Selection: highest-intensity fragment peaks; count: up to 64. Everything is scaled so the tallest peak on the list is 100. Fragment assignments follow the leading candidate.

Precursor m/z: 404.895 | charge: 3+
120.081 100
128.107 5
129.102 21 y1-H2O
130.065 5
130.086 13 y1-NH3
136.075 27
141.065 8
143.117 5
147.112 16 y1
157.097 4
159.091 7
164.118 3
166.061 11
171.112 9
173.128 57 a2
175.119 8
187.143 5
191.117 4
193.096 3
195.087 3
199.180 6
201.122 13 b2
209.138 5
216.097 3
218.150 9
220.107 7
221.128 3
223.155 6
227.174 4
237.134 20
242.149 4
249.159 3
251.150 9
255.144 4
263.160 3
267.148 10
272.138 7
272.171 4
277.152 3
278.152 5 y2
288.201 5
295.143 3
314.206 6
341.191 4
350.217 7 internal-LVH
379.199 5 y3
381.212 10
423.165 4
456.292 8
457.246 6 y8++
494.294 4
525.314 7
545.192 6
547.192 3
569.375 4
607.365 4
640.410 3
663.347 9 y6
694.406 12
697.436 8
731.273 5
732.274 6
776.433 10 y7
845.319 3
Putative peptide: SLVHLGLNTMK (confidence 0.99)
Modifications: none; Formula: C53H93N15O15S; Matched intensity: 28%; Cleavages seen: 7 of 10; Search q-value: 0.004; From protein: ATPase family gene 2 protein homolog A (Afg2a, Q3UMC0); Residues: 65-75; Organism: Mus musculus; Neutral mass: 1211.663 Da; Peptide ends: one end was not made by the enzyme

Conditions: The sample derives from Mus musculus. Recorded for this sample: material: male germ cells; fraction: fraction 5. Protease used: trypsin. Data were collected with HCD fragmentation on Q Exactive HF.